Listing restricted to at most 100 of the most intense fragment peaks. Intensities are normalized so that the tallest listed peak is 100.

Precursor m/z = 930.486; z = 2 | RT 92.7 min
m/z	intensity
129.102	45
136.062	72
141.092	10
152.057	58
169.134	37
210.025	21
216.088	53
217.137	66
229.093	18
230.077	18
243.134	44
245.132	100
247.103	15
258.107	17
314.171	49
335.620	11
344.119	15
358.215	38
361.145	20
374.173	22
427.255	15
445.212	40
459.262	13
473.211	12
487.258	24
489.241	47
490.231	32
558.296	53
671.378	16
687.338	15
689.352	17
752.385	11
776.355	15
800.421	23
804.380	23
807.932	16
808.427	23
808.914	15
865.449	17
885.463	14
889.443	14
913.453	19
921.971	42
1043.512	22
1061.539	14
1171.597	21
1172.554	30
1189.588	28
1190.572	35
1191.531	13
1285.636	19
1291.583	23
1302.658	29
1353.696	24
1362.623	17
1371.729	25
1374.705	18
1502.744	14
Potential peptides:
#1 LMLEAIEQKDTVKNNN | probable, 90%
Modifications: none; Formula: C78H134N22O28S; Calculated monoisotopic mass: 1858.9459 Da; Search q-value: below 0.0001; Source protein: Uncharacterized epimerase/dehydratase SAV0553 (SAV0553, Q99W56); Location: 306-321; Species: Staphylococcus aureus; Order not fixed by the main ion series: L1-M2, Q8-K9, T11-V12
Fragment annotation: a(2) (217.137), y(2)-H2O (229.093), y(2)-NH3 (230.077), internal LE (243.134), b(2) (245.132), y(2) (247.103), internal EQ (258.107), internal LEA (314.171), y(3)-NH3 (344.119), b(3) (358.215), y(3) (361.145), internal MLE (374.173), internal LEAI (427.255), internal MLEA (445.212), a(4) (459.262), b(4) (487.258), y(4) (489.241), b(5) (558.296), b(6) (671.378), y(6) (689.352), b(7) (800.421), y(7) (804.380), y(14)++ (808.427), parent-NH3++ (921.971), y(9)-NH3 (1043.512), b(10) (1171.597), y(10)-NH3 (1172.554), y(10) (1189.588), y(11)-NH3 (1285.636), y(11) (1302.658), b(12)-H2O (1353.696), b(12) (1371.729), y(13) (1502.744)

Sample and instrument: Sample organism: Staphylococcus aureus. Digestion: trypsin.